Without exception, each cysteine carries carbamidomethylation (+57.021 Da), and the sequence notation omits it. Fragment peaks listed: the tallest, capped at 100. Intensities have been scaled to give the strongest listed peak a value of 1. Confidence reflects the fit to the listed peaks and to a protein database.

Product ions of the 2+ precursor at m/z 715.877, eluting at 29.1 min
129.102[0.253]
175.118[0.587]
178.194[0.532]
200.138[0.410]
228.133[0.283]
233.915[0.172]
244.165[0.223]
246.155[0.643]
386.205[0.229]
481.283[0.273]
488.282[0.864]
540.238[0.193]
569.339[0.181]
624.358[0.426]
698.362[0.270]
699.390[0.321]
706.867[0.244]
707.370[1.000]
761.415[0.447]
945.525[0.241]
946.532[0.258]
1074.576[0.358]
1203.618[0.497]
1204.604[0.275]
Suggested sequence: QVEEALHQLHAR (99%)
Mods: none; Calculated monoisotopic mass: 1429.7426 Da; Matched intensity: 42%; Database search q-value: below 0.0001; From protein: 26S proteasome non-ATPase regulatory subunit 9 (PSMD9, O00233); Protein positions: 92-103; Neutral mass: 1429.739 Da
Ion assignments: 175.118: y1; 200.138: a2; 228.133: b2; 246.155: y2; 624.358: y5; 706.867: prec-18^2; 761.415: y6; 1074.576: y9; 1203.618: y10

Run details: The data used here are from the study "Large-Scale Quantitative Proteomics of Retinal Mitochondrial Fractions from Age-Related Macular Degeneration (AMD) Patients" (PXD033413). The sample was prepared from Homo sapiens. Sample conditions: material: retinal pigment epithelium, organelle-enriched fraction; clinical group: no AMD (Minnesota Grading System stage 1). Proteolysis: trypsin. Mass spectrometer used: Orbitrap Fusion Lumos.